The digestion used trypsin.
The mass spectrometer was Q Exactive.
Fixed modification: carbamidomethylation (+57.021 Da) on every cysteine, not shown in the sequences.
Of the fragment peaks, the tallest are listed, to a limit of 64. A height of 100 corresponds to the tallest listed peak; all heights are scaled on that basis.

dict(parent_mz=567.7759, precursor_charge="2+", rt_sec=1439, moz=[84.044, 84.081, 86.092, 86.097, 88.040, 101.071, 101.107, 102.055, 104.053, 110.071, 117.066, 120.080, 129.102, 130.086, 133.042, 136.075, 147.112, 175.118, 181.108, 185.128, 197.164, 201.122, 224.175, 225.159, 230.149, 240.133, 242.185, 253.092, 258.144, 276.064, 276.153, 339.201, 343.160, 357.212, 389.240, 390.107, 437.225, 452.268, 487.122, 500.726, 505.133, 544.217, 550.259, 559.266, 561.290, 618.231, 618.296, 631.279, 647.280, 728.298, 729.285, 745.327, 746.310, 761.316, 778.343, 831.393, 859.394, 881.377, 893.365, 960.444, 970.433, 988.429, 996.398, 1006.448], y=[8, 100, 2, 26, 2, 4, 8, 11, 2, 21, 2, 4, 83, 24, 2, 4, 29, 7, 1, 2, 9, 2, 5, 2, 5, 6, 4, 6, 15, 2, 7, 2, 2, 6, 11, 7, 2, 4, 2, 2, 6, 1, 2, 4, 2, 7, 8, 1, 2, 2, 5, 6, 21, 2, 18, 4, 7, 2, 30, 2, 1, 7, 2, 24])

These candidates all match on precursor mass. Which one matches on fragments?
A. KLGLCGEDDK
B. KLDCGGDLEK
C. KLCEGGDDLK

Chosen: B (KLDCGGDLEK).

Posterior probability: 99%
Peak assignments: 84.081 Imm-K-NH3, 129.102 y1-H2O, 893.365 y8, 147.112 y1, 86.097 Imm-L/I, 130.086 y1-NH3, 1006.448 y9, 746.310 b7, 778.343 y7, 258.144 y2-H2O, 102.055 Imm-E, 389.240 y3, 84.044 Imm-E-H2O, 101.107 a1, 276.153 y2, 390.107 DCGG internal, 859.394 b8, 988.429 b9, 357.212 b3, 224.175 b2-H2O, 729.285 b7-NH3, 559.266 prec-NH3(2+), 242.185 b2, 761.316 y7-NH3, 960.444 a9, 728.298 b7-H2O, 276.064 DC internal, 88.040 Imm-D, 339.201 b3-H2O, 561.290 y5, 133.042 Imm-C(cam), 225.159 b2-NH3, 343.160 GGDL internal, 631.279 b6, 970.433 b9-H2O